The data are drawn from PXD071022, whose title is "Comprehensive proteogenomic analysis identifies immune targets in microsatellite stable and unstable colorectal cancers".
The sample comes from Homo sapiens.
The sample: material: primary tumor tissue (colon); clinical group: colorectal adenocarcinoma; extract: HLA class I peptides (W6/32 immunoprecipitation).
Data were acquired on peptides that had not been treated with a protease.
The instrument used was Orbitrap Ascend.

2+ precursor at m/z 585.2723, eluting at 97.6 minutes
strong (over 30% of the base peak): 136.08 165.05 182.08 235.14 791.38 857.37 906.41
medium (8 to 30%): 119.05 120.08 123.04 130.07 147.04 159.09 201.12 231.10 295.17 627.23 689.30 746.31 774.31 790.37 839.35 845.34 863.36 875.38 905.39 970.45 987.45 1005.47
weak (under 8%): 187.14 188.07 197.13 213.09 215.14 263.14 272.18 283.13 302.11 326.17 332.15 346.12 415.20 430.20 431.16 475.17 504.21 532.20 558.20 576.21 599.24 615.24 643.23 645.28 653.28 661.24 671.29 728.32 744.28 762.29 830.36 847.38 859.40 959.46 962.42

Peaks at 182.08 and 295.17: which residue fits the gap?
The two peaks differ by 113.09; this matches leucine or isoleucine (L/I), residue mass 113.08.

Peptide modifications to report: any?
None to report.

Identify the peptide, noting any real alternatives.
LTETEDWLY [99%]

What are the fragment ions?
136.08 (immonium Y); 182.08 (y1); 857.37 (b7-H2O); 875.38 (b7); 159.09 (immonium W); 689.30 (b6); 295.17 (y2); 970.45 (b8-H2O); 346.12 (int(TED)); 847.38 (a7); 415.20 (int(DWL)); 671.29 (b6-H2O); 187.14 (a2); 215.14 (b2); 197.13 (b2-H2O); 431.16 (int(EDW)); 475.17 (int(ETED)); 332.15 (int(TET)); 326.17 (b3-H2O)

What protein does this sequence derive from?
Heat shock protein 105 kDa (HSPH1, Q92598), residues 669 to 677.

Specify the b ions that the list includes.
b2, b6 and b7.

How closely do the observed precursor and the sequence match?
Calculation gives m/z 585.2717, hence an error of +1.0 ppm.